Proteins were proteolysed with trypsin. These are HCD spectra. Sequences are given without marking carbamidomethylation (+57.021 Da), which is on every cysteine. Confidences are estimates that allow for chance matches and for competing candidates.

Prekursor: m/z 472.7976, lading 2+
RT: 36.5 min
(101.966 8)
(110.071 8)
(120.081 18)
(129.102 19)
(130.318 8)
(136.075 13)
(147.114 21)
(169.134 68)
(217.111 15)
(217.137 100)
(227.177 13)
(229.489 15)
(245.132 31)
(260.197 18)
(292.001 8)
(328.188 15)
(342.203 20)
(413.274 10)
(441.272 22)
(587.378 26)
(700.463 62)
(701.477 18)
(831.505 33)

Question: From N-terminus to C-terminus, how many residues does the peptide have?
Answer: 8 residues in total.

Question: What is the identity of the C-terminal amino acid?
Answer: That is lysine (K).

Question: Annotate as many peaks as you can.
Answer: {"129.102": "y1-18", "147.114": "y1", "217.137": "a2", "227.177": "internal-II", "245.132": "b2", "260.197": "y2", "328.188": "internal-IDV", "342.203": "internal-IID", "441.272": "internal-IIDV", "587.378": "y5", "700.463": "y6", "831.505": "y7"}

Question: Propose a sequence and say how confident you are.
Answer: IMIIDVIK, probability 0.99